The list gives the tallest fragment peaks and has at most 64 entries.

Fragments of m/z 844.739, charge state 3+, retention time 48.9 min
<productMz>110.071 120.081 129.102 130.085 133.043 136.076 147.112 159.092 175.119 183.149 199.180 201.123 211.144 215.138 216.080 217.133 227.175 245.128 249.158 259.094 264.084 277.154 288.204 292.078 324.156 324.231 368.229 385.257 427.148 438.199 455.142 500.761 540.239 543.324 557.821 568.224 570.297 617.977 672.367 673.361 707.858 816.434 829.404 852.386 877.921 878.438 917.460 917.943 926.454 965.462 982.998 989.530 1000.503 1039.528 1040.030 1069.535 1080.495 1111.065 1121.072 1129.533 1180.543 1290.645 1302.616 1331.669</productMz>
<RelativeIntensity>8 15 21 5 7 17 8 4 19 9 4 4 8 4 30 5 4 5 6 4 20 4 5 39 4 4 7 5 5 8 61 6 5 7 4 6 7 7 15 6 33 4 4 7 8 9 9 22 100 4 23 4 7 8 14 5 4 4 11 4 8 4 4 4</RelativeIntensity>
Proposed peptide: C(cam)MYIIPPQDWLDRGDESAPIR
Probability correct: 0.99
Lower-ranked matches: none
Modifications: carbamidomethylation on C1; Molecular formula: C111H170N30O34S2; Calculated mass: 2531.1937 Da; Intensity explained: 71%; Backbone bonds with an ion: 13 of 20
Ion assignments: 926.454 is y16^2, 455.142 is b3, 292.078 is b2, 707.858 is y12^2, 982.998 is y17^2, 917.943 is y16-NH3^2, 264.084 is a2, 175.119 is y1, 136.076 is imm Y, 672.367 is y6, 1040.030 is y18^2 13C, 1121.072 is y19^2, 183.149 is int(IP-CO), 917.460 is y16-H2O^2, 438.199 is int(PPQD), 1039.528 is y18^2, 877.921 is y15^2, 211.144 is int(IP), 1000.503 is y9, 368.229 is y3-NH3, 133.043 is a1, 543.324 is y5, 249.158 is int(YI-CO), 500.761 is y9^2, 568.224 is b4, 385.257 is y3, 427.148 is a3, 288.204 is y2, 227.175 is int(II), 159.092 is imm W, 277.154 is int(YI), 829.404 is y14^2, 199.180 is int(II-CO)

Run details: Conditions of this sample: run type: standard. The experiment used HCD for fragmentation. Source: synthetic peptides.